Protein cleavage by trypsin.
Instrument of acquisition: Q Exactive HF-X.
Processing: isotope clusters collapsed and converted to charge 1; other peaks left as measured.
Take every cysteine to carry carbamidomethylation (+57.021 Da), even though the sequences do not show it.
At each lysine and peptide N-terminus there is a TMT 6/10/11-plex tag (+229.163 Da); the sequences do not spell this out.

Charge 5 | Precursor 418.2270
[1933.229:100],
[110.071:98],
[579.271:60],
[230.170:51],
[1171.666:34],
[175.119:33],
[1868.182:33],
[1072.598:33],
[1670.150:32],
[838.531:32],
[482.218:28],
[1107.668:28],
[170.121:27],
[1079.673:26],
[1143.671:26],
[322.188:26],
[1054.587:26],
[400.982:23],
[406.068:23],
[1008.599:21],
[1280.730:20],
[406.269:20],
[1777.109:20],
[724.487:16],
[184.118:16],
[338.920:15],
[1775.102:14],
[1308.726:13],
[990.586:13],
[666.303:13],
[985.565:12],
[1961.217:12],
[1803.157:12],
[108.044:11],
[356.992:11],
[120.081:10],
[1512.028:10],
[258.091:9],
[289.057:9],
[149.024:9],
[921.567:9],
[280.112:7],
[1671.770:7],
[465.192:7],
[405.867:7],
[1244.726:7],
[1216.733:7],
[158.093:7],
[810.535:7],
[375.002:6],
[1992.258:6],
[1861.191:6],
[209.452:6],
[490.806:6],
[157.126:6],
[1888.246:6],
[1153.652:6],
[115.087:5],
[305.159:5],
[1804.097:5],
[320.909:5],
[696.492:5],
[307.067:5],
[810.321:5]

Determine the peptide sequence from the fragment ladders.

The 5+ precursor ion, m/z 418.2270, has neutral mass 2086.099 Da.

Starting from water plus a proton (19.018), the y series reads from the C-terminus:
y1 175.119: +156.101 = R
y2 322.188: +147.069 = F
y3 482.218: +160.030 = C(+57.02)
y4 579.271: +97.053 = P
y5 666.303: +87.032 = S
Difference between MH+ and the last y ion: 1420.80 = an unresolved gap

Stepping through the b ions from the N-terminus, beginning from a proton (1.007):
b2 724.487: +723.480 = a mass that would fit H + K(+229.16), after taking off the terminal +229.16
b3 838.531: +114.044 = N
b4 985.565: +147.034 = M(+15.99)
b5 1072.598: +87.033 = S
b6 1171.666: +99.068 = V
b7 1308.726: +137.060 = H

Across the two ladders, b 1308.726 to the complement of y 666.303: 113.08 = L/I

Partial sequence: [gap 723.480]NM[Oxidation]SVHLSPCFR. L is written for L/I.

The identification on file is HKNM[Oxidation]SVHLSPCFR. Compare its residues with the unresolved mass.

The gap of 723.480 is [TMT6plex]-HK[TMT6plex], calculated 723.480.
The peptide's calculated mass is 2086.097 Da.

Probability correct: 99%
Interpreted peaks: 110.071 is immonium H, 579.271 is y4, 230.170 is cleaved tag, 1171.666 is b6, 175.119 is y1, 1072.598 is b5, 838.531 is b3, 482.218 is y3, 1107.668 is b6-CH4SO, 1143.671 is a6, 322.188 is y2, 1054.587 is b5-H2O, 1008.599 is b5-CH4SO, 1280.730 is a7, 724.487 is b2, 184.118 is b1²⁺, 1308.726 is b7, 666.303 is y5, 985.565 is b4, 120.081 is immonium F, 258.091 is internal PC, 921.567 is b4-CH4SO, 465.192 is y3-NH3, 1244.726 is b7-CH4SO, 158.093 is y1-NH3, 810.535 is a3, 1153.652 is b6-H2O, 305.159 is y2-NH3, 696.492 is a2